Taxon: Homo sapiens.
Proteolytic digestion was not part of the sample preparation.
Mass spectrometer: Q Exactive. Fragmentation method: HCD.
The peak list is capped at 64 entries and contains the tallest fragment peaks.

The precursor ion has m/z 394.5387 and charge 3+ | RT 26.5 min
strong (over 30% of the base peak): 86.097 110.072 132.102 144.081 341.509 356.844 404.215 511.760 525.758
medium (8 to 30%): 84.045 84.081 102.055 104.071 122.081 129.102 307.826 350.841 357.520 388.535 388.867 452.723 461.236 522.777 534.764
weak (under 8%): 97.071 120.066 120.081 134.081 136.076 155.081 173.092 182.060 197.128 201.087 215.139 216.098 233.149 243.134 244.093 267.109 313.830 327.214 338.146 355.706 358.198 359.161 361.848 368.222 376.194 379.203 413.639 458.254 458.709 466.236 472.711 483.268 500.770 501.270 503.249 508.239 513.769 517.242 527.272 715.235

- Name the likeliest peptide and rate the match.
  HERIRDNEL
Conf.: 0.99
Also possible: n/a

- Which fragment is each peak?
  Imm-L/I 86.097; Imm-H 110.072; b8^2 525.758; y1 132.102; b6^2 404.215; precursor-NH3^3 388.867; y8^2 522.777; precursor-H2O^3 388.535; b7^2 461.236; Imm-E 102.055; b7-NH3^2 452.723; Imm-E-H2O 84.045; b8-NH3^2 517.242; int(NE) 244.093; y2-H2O 243.134; b2 267.109; y7^2 458.254; y8-H2O^2 513.769; int(NE-CO) 216.098

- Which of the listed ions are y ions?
  y1, y7 and y8.

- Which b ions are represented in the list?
  b2, b6, b7 and b8.